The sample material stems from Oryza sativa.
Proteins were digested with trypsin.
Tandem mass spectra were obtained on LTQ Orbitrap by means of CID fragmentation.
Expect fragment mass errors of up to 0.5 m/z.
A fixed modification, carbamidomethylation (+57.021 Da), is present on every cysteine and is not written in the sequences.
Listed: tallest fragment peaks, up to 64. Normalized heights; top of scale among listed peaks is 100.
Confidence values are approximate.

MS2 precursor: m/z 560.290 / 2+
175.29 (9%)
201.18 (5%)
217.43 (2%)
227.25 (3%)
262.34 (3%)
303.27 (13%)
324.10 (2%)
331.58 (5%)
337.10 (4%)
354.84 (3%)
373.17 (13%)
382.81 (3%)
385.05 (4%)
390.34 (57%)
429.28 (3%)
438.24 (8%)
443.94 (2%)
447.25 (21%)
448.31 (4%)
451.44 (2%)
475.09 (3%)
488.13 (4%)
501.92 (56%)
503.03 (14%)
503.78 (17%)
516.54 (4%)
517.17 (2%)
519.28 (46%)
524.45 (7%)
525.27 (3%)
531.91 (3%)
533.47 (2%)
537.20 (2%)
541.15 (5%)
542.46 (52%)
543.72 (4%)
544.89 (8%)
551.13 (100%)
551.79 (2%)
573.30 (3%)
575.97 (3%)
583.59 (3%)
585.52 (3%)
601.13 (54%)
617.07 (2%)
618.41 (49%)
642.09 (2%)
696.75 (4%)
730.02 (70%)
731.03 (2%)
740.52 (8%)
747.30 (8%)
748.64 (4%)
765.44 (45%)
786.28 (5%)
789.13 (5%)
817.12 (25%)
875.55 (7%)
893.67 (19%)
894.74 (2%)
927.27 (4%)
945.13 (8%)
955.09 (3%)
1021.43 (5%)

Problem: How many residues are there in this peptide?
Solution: The peptide is 9 residues long.

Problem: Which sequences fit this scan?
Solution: {"(+42.01)-ALQFVESQR": "probable, 90%"}

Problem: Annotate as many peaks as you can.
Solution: y1 (175.29); b2 (227.25); y2 (303.27); b3-H2O (337.10); y3-NH3 (373.17); y3 (390.34); y7²⁺ (447.25); y8²⁺ (503.78); y4 (519.28); precursor-H2O²⁺ (551.13); b5 (601.13); y5 (618.41); y6 (765.44); y7-H2O (875.55); y7 (893.67); y7 iso1 (894.74)